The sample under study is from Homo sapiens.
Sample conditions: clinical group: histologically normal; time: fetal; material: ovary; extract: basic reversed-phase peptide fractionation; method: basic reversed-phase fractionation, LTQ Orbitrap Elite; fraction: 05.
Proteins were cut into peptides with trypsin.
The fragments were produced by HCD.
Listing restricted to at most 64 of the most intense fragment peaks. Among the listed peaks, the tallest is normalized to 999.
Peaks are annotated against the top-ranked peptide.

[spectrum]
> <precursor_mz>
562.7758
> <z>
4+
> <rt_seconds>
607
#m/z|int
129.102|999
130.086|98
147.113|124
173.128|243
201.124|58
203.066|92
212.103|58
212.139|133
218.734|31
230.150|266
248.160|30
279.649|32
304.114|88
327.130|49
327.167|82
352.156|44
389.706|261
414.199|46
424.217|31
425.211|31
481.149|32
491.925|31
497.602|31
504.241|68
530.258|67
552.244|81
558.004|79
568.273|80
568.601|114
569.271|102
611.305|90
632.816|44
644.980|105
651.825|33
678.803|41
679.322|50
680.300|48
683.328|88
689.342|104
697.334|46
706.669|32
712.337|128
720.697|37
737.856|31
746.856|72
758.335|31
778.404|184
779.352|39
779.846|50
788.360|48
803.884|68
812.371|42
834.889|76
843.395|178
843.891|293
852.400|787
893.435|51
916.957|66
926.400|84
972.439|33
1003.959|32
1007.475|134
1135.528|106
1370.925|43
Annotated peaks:
ion	m/z
y1-H2O	129.102
y15++	852.400
y15-NH3++	843.891
y2-H2O	230.150
y7++	389.706
a2	173.128
y7	778.404
y15-H2O++	843.395
y9	1007.475
y19+++	712.337
y1	147.113
y15+++	568.601
y10	1135.528
y17+++	644.980
y12++	689.342
int. PNDNK	569.271
y1-NH3	130.086
int. SD	203.066
y16+++	611.305
int. SDT	304.114
y18+++	683.328
y10++	568.273
y13++	746.856
y9++	504.241
y14++	803.884
b2	201.124
int. PN	212.103
y8	893.435
int. PND	327.130
y13-H2O++	737.856
y2	248.160
Best match: LSDTKPNDNKQNN(deam)GRSETTK, confident, 99%
Precursor error: +0.6 ppm | Species: Homo sapiens | Precursor neutral mass: 2247.074 Da